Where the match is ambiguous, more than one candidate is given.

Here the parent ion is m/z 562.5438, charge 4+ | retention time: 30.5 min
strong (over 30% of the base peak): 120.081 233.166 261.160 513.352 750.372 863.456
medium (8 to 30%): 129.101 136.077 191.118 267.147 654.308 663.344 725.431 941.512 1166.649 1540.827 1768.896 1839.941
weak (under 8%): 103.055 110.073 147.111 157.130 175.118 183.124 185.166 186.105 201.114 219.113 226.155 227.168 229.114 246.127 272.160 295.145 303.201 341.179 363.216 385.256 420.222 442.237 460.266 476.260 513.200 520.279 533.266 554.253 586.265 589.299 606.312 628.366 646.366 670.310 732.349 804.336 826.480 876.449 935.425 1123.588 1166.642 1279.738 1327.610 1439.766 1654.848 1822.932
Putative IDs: {"IFFANNTC(+57.02)LPKDTPDPLRK": 0.99}
PTMs: carbamidomethylation on C8; Mass error: -2.5 ppm; Intensity explained: 59%; Order not shown by the fragments: I1-F2, P10-K11, P16-R18
Peak labels:
| m/z | ion |
|---|---|
| 120.081 | immonium F |
| 129.101 | y1-H2O |
| 147.111 | y1 |
| 191.118 | internal-FA-CO |
| 219.113 | internal-FA |
| 226.155 | internal-PK |
| 233.166 | a2 |
| 261.160 | b2 |
| 295.145 | internal-FF |
| 341.179 | internal-PKD |
| 363.216 | y6²⁺ |
| 513.352 | y4 |
| 628.366 | y5 |
| 654.308 | internal-PKDTPD |
| 725.431 | y6 |
| 826.480 | y7 |
| 876.449 | y15-NH3²⁺ |
| 941.512 | y8 |
| 1166.649 | y10 |
| 1279.738 | y11 |
| 1439.766 | y12 |
| 1540.827 | y13 |
| 1654.848 | y14 |
| 1768.896 | y15 |
| 1822.932 | y16-NH3 |
| 1839.941 | y16 |

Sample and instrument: Material from Cucumis melo var. momordica was analysed. Experimental condition: material: phloem sap extracellular vesicles. Enzyme used for proteolysis: trypsin. MS/MS acquired on TripleTOF 5600.